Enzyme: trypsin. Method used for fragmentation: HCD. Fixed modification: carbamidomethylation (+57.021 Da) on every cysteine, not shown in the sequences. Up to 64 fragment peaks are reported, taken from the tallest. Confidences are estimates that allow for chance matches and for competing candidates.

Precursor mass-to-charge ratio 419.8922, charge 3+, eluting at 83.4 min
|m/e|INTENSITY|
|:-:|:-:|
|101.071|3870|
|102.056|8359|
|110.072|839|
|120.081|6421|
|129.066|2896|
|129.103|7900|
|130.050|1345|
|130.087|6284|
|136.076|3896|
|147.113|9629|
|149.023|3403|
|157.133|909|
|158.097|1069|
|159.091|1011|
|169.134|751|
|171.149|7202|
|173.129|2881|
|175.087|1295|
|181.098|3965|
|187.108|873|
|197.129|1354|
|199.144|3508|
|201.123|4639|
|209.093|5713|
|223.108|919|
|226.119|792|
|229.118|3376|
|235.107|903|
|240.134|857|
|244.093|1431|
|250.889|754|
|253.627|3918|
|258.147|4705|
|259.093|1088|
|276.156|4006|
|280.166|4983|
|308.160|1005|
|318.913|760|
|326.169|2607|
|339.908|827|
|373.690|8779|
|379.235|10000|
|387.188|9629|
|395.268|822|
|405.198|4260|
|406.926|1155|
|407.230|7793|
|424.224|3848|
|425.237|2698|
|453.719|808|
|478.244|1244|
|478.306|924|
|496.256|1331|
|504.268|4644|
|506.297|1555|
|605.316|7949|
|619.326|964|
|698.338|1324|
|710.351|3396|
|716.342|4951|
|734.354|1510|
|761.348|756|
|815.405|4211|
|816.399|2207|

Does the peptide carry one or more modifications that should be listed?
Modifications to report: none.

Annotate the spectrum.
y1 +K = 147.11, y2 +E = 276.16, y3 +E = 405.20, y4 +V = 504.27, y5 +T = 605.32, y6 +E = 734.35, b3 +EPV = 326.17, b4 +V = 425.24, y1-H2O = 129.10, y1-NH3 = 130.09, y2-H2O = 258.15, y3-H2O = 387.19, y6-H2O = 716.34, y7-H2O = 815.41, y7-NH3 = 816.40, b2-H2O = 209.09, b3-H2O = 308.16, b4-H2O = 407.23, b5-H2O = 506.30, a1 = 102.06, internal PV-CO = 169.13, internal VV-CO = 171.15, internal TV-CO = 173.13, internal PV = 197.13, internal VV = 199.14, internal TV = 201.12, internal VE = 229.12, internal EE = 259.09, internal PVVV = 395.27

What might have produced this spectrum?
EPVVVETVEEK, probability 99%

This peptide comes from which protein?
Large ribosomal subunit protein mL50 (MRPL50, Q8N5N7), residues 35 to 45.

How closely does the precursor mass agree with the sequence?
Computed m/z 419.8906, giving +3.8 ppm error.

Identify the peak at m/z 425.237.
m/z 425.237 = b4; the first 4 residues (EPVV), charge 1+.